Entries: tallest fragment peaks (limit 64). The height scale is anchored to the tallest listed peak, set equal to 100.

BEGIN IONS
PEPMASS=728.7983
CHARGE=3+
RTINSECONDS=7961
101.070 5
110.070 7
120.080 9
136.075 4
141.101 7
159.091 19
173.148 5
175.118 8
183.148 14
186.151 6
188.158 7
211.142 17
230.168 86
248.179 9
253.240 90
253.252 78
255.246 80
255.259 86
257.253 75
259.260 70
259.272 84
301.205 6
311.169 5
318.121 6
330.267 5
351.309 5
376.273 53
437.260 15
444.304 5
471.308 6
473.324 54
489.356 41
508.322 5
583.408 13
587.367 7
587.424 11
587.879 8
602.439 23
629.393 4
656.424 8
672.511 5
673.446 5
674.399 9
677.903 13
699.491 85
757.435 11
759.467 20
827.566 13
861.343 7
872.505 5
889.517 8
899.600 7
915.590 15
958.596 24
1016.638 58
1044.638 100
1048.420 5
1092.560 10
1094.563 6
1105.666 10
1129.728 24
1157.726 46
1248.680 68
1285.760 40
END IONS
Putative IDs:
- [TMT6plex]-K[TMT6plex]IQSEIQSLPLIK[TMT6plex], near certain
Molecular formula: C92[13C]12H181N20[15N]3O26 | Theoretical neutral mass: 2183.3862 Da | Error: -6.0 ppm | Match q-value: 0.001 | Protein: Vitellogenin domain-containing protein (MGAL_10B076141, A0A8B6HLJ4) | Location: 216-228 | Organism: Mytilus galloprovincialis
Matched peaks:
101.070 Q immonium
230.168 tag ion
376.273 y1
489.356 y2
587.424 b1
602.439 y3
672.511 a2
677.903 b8-H2O^2
699.491 y4
899.600 y6
915.590 b4
1016.638 a5
1044.638 b5
1129.728 a6
1157.726 b6

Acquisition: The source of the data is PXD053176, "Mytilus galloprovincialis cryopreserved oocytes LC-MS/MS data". Organism(s): Mytilus galloprovincialis. Experimental condition: material: oocytes; multiplexed conditions: seawater control, DMSO 1.5 M, ethylene glycol 1.5 M, each cryoprotectant with flash freezing or monitored slow freezing; fraction: 7. The enzyme used for digestion was trypsin. Instrument = LTQ Orbitrap Elite.